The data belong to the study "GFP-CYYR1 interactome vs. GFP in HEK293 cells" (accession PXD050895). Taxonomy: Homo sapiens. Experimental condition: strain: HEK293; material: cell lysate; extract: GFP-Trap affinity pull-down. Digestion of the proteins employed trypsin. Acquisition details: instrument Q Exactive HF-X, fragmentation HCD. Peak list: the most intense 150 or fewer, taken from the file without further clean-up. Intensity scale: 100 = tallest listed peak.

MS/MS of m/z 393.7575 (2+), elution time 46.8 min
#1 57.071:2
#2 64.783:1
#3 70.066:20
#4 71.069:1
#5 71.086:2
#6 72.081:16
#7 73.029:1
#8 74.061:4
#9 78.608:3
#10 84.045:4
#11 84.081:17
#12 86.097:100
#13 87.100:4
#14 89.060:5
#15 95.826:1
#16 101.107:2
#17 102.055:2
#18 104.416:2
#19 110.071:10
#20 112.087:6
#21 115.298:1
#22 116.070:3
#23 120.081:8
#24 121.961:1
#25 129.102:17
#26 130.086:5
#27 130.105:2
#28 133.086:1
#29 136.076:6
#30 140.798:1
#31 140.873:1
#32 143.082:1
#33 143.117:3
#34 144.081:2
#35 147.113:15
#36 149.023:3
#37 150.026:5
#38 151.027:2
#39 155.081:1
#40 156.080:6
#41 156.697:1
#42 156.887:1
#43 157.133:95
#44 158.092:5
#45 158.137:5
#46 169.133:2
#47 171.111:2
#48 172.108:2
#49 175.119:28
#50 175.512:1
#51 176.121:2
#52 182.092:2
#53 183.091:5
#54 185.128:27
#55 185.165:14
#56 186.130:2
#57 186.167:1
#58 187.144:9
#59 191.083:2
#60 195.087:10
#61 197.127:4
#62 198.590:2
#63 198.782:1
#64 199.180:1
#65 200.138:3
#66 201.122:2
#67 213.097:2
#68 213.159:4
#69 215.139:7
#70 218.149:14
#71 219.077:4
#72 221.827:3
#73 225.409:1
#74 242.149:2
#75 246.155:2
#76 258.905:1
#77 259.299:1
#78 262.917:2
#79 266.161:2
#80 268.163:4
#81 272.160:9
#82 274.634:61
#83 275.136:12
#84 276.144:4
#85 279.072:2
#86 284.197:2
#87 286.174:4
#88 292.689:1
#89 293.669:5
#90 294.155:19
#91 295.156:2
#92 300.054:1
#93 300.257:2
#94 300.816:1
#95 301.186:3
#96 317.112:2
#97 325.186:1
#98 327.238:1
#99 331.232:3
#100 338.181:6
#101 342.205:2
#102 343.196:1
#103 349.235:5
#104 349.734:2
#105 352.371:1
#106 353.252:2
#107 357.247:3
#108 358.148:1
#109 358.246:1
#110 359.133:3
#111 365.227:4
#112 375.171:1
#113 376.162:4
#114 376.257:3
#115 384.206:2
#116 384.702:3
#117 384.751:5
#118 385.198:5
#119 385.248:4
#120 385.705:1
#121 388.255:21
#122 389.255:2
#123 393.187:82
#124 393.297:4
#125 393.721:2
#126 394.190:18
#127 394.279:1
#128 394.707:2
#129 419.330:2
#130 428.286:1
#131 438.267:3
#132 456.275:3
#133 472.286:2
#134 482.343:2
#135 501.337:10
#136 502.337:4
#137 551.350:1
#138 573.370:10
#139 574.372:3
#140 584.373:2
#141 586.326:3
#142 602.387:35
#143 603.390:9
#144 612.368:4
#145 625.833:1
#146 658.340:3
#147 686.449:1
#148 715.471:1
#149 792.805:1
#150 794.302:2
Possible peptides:
1) ALTLGLAK - firm
Mods: none | Precursor mass error: -0.8 ppm | Intensity explained: 47% | Bond coverage: 7 of 7 | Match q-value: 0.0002 | From protein: Protein PAXX (PAXX, Q9BUH6) | Protein's organism: Homo sapiens | Measured neutral mass: 785.500 Da | Order not shown by the fragments: none
Matched peaks:
  74.061 imm T
  84.081 imm K-NH3
  86.097 imm L/I
  87.100 imm L/I iso1
  101.107 imm K
  129.102 y1-H2O
  130.086 y1-NH3
  130.105 y1-H2O iso1
  143.117 internal LG-CO
  147.113 y1
  157.133 a2
  158.137 a2 iso1
  171.111 internal LG
  185.128 b2
  186.130 b2 iso1
  187.144 internal LT-CO
  197.127 internal LT-H2O
  200.138 y2-H2O
  201.122 y2-NH3
  215.139 internal LT
  218.149 y2
  242.149 internal GLA
  268.163 b3-H2O
  272.160 internal TLG
  284.197 internal LGL
  286.174 b3
  292.689 y6-H2O^2
  331.232 y3
  349.235 y7-H2O^2
  349.734 y7-H2O^2 iso1
  384.751 p-H2O^2
  385.248 p-NH3^2
  388.255 y4
  389.255 y4 iso1
  428.286 a5
  438.267 b5-H2O
  456.275 b5
  501.337 y5
  502.337 y5 iso1
  551.350 b6-H2O
  584.373 y6-H2O
  602.387 y6
  603.390 y6 iso1
  715.471 y7